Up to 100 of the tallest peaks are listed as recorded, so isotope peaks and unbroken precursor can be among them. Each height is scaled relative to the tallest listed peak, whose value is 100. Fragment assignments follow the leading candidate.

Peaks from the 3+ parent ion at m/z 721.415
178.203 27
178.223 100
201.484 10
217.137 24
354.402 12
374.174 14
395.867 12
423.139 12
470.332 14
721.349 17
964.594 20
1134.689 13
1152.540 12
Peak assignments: 470.33 y(4) | 964.59 y(8) | 1134.69 y(10) | 374.17 b(3) | 217.14 a(2)
Sequence: MLEILEGK(gg)GLSFLFPLLK
Match confidence: possible

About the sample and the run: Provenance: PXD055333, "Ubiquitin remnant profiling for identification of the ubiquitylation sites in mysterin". The specimen is from Homo sapiens. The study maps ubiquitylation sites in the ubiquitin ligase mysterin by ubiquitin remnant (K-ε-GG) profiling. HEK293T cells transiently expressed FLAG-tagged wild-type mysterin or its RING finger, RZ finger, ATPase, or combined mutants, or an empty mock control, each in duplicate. Sample details: strain: HEK293T; material: cells; genotype: mysterin wild type overexpression; extract: K-ε-GG ubiquitin remnant peptide enrichment. enzyme=trypsin. Instrument = Orbitrap Fusion Lumos; fragmentation = HCD.